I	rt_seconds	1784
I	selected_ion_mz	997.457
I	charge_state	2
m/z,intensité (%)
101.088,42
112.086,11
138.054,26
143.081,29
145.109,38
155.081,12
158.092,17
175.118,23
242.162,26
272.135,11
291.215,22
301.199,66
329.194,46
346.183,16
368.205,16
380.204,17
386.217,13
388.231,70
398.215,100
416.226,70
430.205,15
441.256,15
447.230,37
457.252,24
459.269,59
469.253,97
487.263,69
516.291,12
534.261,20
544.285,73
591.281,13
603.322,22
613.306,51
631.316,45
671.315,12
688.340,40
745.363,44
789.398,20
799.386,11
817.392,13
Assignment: (itraq4)-PSSAGSWNSGSSGPGSTGNR - high
PTMs: an iTRAQ 4-plex tag on the N-terminus
Formula: C77[13C]3H124N27[15N]O32
Calculated monoisotopic mass: 1992.9007 Da
Explained intensity: 85%
From protein: Fibrinogen alpha chain (FGA, P02671)
Precursor neutral mass: 1992.899 Da
Specificity: one end was not made by the enzyme
Residues whose order the peaks leave open: N8-S12, G18-N19
Interpreted peaks: y1 (175.12) | y3 (346.18) | y4 (447.23) | y5 (534.26) | y6 (591.28) | y7 (688.34) | y8 (745.36) | b1 (242.16) | b2 (329.19) | b3 (416.23) | b4 (487.26) | b5 (544.29) | b6 (631.32) | b7 (817.39) | y1-NH3 (158.09) | y2-NH3 (272.14) | y4-NH3 (430.21) | y7-NH3 (671.32) | b3-H2O (398.22) | b4-H2O (469.25) | b6-H2O (613.31) | b7-H2O (799.39) | a2 (301.20) | a3 (388.23) | a4 (459.27) | a5 (516.29) | a6 (603.32) | a7 (789.40) | internal GP (155.08) | imm R-NH3 (112.09) | tag ion (145.11)

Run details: The sample was taken from Homo sapiens. Sample details: material: brain vessel tissue; groups in itraq mix: control and three intracranial aneurysm subgroups (pooled). Proteins were digested with trypsin. Setup: LTQ Orbitrap, HCD.